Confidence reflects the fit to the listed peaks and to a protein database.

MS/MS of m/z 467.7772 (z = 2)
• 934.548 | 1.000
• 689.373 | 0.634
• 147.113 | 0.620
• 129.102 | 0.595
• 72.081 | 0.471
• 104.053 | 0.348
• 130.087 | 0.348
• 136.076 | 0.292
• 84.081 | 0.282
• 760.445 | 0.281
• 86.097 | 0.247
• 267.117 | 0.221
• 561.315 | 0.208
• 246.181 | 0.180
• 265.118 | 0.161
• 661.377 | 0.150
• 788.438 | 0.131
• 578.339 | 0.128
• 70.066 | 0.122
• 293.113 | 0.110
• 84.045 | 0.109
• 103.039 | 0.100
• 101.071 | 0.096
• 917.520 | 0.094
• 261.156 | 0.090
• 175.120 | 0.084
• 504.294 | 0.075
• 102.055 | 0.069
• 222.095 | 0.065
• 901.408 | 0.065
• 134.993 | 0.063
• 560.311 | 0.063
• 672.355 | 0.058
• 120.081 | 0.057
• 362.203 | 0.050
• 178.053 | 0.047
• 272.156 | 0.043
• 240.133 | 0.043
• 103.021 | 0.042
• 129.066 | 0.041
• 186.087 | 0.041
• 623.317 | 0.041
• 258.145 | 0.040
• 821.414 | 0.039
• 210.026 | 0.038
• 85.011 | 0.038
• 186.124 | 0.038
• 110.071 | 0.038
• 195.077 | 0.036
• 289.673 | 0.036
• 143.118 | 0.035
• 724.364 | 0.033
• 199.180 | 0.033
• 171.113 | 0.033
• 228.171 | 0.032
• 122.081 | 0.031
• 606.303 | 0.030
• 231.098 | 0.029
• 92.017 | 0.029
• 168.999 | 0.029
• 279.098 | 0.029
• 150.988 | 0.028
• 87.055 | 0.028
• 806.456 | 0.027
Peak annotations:
147.11 y1
246.18 y2
504.29 b4
561.32 b5
689.37 b6
788.44 b7
129.10 y1-H2O
130.09 y1-NH3
228.17 y2-H2O
258.15 y5-NH3++
272.16 b5-H2O++
661.38 a6
760.45 a7
934.55 parent
72.08 imm. V
84.05 imm. Q-NH3
84.08 imm. K-NH3
101.07 imm. Q
120.08 imm. F
Interpretation: RVFTGQVK
Confidence in the match: very high, 98%
Elemental formula: C42H71N13O11; Monoisotopic mass: 933.5396 Da; Precursor error: +0.3 ppm; Explained intensity: 62%; Backbone bonds with an ion: 4 of 7; Stretches of unproven order: R1-T4

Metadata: Species listed for the study: Chlamydomonas reinhardtii and Saccharomyces cerevisiae. The sample was digested using trypsin. MS used: Q Exactive HF. These are deconvoluted peaks, so an ion of higher charge, the precursor included, can appear at its 1+ m/z.